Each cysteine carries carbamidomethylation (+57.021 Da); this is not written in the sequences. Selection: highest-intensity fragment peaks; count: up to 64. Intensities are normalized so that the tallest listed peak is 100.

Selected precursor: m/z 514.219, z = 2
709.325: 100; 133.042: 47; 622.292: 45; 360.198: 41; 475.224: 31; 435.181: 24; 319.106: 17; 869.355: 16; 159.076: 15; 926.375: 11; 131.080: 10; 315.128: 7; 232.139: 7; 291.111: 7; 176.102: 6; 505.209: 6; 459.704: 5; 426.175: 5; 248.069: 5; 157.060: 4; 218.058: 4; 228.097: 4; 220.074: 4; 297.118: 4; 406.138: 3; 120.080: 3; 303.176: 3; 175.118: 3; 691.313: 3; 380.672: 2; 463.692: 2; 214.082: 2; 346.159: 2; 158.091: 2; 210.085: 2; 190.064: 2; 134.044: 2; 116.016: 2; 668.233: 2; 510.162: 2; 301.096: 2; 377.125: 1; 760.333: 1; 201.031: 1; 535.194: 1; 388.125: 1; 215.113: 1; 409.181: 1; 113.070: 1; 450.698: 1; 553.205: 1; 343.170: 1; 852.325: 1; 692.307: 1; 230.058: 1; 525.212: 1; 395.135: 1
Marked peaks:
m/z 120.08: Imm-F
m/z 131.08: a2
m/z 133.04: Imm-C(cam)
m/z 134.04: Imm-C(cam) 13C
m/z 158.09: y1-NH3
m/z 159.08: b2
m/z 175.12: y1
m/z 190.06: GC-CO internal
m/z 215.11: y2-NH3
m/z 218.06: GC internal
m/z 220.07: CS-CO internal
m/z 230.06: CS-H2O internal
m/z 232.14: y2
m/z 248.07: CS internal
m/z 291.11: a3
m/z 301.10: b3-H2O
m/z 303.18: y3
m/z 319.11: b3
m/z 343.17: y4-NH3
m/z 346.16: y7-H2O++
m/z 360.20: y4
m/z 377.13: CSF-H2O internal
m/z 388.13: b4-H2O
m/z 395.14: CSF internal
m/z 406.14: b4
m/z 426.18: y8-H2O++
m/z 435.18: y8++
m/z 463.69: y9++
m/z 475.22: y5
m/z 505.21: parent-H2O++
m/z 510.16: CSFD internal
m/z 525.21: a5
m/z 535.19: b5-H2O
m/z 553.21: b5
m/z 622.29: y6
m/z 668.23: b6
m/z 691.31: y7-H2O
m/z 692.31: y7-H2O 13C
m/z 709.33: y7
m/z 852.33: y8-NH3
m/z 869.36: y8
m/z 926.38: y9
Candidates:
1. TGCSFDGAGR - almost certain
Chemical formula: C40H62N14O16S
Calculated mass: 1026.4189 Da
Matched intensity: 91%
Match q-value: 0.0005
Neutral mass: 1026.423 Da
Stretches of unproven order: none

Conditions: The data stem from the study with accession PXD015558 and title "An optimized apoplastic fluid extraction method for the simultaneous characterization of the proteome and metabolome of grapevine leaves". Biological source: Vitis vinifera. Conditions of this sample: material: leaf apoplastic fluid; extract: apoplastic proteins, methanol/ammonium acetate precipitated, in-gel trypsin digest. Digestion was done with trypsin. Analysis was carried out on TripleTOF 6600.